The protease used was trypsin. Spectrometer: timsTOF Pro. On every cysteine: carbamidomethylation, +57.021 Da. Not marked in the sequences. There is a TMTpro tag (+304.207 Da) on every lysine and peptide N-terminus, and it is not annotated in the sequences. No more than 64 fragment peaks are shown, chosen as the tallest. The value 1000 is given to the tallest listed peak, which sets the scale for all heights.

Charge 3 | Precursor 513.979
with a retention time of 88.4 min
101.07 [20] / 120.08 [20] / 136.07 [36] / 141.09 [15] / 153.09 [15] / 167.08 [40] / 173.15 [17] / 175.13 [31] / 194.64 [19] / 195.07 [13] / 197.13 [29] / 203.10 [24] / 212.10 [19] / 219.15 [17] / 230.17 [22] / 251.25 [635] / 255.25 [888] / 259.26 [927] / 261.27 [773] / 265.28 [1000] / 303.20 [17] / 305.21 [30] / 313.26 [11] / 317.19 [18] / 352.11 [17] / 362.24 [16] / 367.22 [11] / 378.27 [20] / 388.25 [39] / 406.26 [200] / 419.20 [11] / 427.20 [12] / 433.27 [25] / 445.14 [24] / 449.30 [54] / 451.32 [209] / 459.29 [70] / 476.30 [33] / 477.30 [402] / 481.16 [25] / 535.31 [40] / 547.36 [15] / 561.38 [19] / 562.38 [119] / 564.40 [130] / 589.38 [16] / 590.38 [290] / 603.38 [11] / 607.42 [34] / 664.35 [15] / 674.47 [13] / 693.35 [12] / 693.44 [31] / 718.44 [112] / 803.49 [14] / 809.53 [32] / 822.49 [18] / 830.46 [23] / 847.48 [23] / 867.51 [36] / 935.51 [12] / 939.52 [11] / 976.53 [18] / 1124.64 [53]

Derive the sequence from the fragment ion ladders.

Converting the precursor at m/z 513.979 (3+) to neutral mass gives 1538.915 Da.

The y-ion series, read from the C-terminus, with a start of 19.018 (water plus a proton):
y1 451.32: +432.30 = K(+304.21)
y2 564.40: +113.08 = L/I
y3 693.44: +129.04 = E
y4 822.49: +129.05 = E
Last y ion to whole peptide (MH+): 717.43 = residues not identified by this step

We read the b series from the N-terminus, starting from a proton (1.007):
b1 406.26: +405.25 = T with the terminal +304.21
b2 477.30: +71.04 = A
b3 590.38: +113.08 = L/I
b4 718.44: +128.06 = Q
b5 847.48: +129.04 = E
b6 976.53: +129.05 = E
Between the last b ion and the whole peptide (MH+ - H2O): 545.38 = perhaps K(+304.21) + L/I (order unknown)

Match = TALQEEIK, mass (calc.) = 1538.917 Da. The steps do not tell L from I, so the letters chosen there are not shown by the ladders.

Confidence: confident
Peak labels:
- 101.07: imm. Q
- 305.21: intact tag
- 378.27: a1
- 406.26: b1
- 449.30: a2
- 451.32: y1
- 459.29: b2-H2O
- 477.30: b2
- 562.38: a3
- 564.40: y2
- 590.38: b3
- 693.44: y3
- 718.44: b4
- 822.49: y4
- 830.46: b5-NH3
- 847.48: b5
- 976.53: b6